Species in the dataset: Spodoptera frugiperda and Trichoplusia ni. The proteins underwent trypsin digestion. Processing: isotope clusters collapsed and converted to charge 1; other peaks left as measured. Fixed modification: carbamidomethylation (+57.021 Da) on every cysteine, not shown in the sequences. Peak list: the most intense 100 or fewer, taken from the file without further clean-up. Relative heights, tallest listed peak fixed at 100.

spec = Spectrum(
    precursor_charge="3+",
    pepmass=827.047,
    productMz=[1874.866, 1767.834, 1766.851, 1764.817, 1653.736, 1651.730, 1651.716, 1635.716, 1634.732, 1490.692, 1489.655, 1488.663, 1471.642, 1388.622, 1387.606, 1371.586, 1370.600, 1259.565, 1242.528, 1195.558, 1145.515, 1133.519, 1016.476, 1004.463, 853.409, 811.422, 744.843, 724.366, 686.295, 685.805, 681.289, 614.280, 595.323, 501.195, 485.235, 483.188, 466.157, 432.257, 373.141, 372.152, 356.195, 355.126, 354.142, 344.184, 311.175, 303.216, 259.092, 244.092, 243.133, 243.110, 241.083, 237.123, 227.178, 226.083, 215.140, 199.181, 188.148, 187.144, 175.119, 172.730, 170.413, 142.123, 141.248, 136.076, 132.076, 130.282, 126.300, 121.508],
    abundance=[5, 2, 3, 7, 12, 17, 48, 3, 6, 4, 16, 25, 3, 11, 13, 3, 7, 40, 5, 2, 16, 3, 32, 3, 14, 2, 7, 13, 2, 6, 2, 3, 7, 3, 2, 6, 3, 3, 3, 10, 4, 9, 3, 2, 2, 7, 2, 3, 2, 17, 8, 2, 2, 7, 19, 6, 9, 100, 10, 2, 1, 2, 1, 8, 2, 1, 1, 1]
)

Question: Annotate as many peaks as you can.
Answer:
| m/z | ion |
|---|---|
| 175.119 | y1 +R |
| 303.216 | y2 +K |
| 432.257 | y3 +E |
| 595.323 | y4 +Y |
| 724.366 | y5 +E |
| 853.409 | y6 +E |
| 1016.476 | y7 +Y |
| 1145.515 | y8 +E |
| 1259.565 | y9 +N |
| 1387.606 | y10 +Q |
| 1488.663 | y11 +T |
| 744.843 | y11²⁺ |
| 1651.730 | y12 +Y |
| 1764.817 | y13 +I |
| 215.140 | b2 +TI |
| 344.184 | b3 +E |
| 1242.528 | y9-NH3 |
| 1370.600 | y10-NH3 |
| 685.805 | y10-NH3²⁺ |
| 1471.642 | y11-NH3 |
| 1874.866 | y14-H2O |
| 187.144 | a2 |
| 226.083 | internal EN-H2O |
| 241.083 | internal EE-H2O |
| 243.110 | internal NQ |
| 243.133 | internal IE |
| 244.092 | internal EN |
| 259.092 | internal EE |
| 354.142 | internal ENQ-H2O |
| 356.195 | internal NQI |
| 372.152 | internal ENQ |
| 485.235 | internal ENQI |
| 501.195 | internal EENQ |
| 136.076 | Y immonium |
| 188.148 | a2 isotope |
| 1489.655 | y11 isotope |

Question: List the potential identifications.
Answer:
#1 TIEENQIYTQNEYEEYEKR 0.99

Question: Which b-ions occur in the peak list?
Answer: b2 and b3.

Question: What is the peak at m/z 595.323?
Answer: It is y4 at m/z 595.323: the last 4 residues (YEKR), charge 1+.

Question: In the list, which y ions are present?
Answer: y1, y2, y3, y4, y5, y6, y7, y8, y9, y10, y11, y12 and y13.

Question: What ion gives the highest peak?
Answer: m/z 187.144 = a2; the first 2 residues (TI), charge 1+, minus CO.